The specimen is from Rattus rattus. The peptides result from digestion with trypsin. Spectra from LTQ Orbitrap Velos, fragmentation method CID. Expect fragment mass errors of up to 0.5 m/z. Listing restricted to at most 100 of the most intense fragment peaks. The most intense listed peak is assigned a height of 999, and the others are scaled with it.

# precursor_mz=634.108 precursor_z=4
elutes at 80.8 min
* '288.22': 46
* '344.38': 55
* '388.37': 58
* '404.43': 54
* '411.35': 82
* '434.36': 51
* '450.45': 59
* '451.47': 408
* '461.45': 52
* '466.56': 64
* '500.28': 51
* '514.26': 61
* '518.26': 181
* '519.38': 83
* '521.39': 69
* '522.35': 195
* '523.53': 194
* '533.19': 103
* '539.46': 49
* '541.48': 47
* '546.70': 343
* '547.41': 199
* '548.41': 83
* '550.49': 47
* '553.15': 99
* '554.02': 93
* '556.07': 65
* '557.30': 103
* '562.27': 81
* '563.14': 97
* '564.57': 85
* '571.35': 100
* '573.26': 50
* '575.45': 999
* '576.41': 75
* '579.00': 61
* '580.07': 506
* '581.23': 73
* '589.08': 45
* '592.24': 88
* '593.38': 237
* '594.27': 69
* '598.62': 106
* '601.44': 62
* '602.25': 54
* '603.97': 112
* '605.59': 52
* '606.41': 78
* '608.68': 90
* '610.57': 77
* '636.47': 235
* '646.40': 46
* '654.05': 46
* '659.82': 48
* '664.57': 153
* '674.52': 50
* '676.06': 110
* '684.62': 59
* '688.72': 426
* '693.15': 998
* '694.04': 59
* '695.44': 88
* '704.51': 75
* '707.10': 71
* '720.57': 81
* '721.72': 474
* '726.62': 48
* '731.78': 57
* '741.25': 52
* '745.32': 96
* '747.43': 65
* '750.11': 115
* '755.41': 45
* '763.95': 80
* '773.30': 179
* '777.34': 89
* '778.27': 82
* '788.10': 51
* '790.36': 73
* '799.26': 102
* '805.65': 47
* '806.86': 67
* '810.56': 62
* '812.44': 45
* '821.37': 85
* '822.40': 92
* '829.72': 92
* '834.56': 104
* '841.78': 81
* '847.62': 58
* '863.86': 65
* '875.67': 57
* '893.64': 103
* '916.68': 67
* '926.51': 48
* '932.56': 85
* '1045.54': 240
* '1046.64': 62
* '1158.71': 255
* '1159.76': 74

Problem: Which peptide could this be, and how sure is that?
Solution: [+304.2054]-SYDFDLIIIGGGSGGLAAAK[+304.2054]
Conf.: 99%

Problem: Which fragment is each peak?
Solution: 434.36 y1-NH3; 451.47 y1; 522.35 y2; 546.70 y10 2+; 575.45 y11 2+ or y3-H2O; 580.07 b7 2+; 593.38 y3; 594.27 y3 M+1; 646.40 y4-H2O; 664.57 y4; 688.72 y13 2+; 693.15 b9 2+; 721.72 b10 2+; 745.32 y14 2+; 750.11 b11 2+; 834.56 y6; 932.56 y17 2+ or b5; 1045.54 b6; 1046.64 b6 M+1; 1158.71 b7; 1159.76 b7 M+1

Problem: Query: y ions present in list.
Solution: y1, y2, y3, y4, y6, y10, y13 and y14.

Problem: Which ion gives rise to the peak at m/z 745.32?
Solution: m/z 745.32 represents y14 2+, namely the last 14 residues (IIIGGGSGGLAAAK), charge 2+.